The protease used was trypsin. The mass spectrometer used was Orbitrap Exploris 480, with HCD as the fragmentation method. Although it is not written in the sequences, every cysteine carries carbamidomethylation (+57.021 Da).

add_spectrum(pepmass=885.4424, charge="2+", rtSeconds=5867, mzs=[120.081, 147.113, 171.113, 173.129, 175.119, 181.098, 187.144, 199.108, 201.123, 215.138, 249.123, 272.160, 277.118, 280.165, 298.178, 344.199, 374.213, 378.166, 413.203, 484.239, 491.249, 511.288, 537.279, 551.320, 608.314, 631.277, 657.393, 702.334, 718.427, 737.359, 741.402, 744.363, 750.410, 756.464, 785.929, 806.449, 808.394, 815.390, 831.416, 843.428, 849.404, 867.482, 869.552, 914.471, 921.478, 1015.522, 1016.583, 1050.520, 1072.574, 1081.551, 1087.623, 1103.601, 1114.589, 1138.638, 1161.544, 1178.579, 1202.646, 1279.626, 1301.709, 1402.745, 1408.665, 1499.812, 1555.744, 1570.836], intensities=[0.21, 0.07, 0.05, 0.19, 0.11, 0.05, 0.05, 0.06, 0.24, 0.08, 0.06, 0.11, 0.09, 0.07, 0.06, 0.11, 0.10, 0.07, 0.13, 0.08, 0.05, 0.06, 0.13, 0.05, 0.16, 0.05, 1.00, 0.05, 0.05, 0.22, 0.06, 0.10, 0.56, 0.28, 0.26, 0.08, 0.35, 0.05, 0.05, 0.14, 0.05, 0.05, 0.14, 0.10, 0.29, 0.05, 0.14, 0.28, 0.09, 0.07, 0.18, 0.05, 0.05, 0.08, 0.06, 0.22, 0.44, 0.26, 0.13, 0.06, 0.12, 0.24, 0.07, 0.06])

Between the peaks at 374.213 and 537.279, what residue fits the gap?
The two peaks differ by 163.066; this matches tyrosine (Y), residue mass 163.063.

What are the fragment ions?
120.081 is Imm-F; 175.119 is y1; 187.144 is a2; 215.138 is b2; 344.199 is b3-18; 374.213 is y3; 378.166 is internal TFE; 491.249 is b4; 537.279 is y4; 608.314 is y5; 737.359 is y6; 808.394 is y7; 849.404 is b7; 921.478 is y8; 1050.520 is y9; 1161.544 is y10-17; 1178.579 is y10; 1279.626 is y11; 1408.665 is y12; 1555.744 is y13

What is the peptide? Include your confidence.
LTFETQELAEAYAQR - 0.99
Apparently also in the isolation window: TVAPTVDAM[Oxidation]IVPGSGLVK [z=2] - 147.113 is y1; 201.123 is b2; 272.160 is b3; 657.393 is y7; 756.464 is y8; 1016.583 is y10; 1087.623 is y11; 1202.646 is y12; 1301.709 is y13; 1499.812 is y15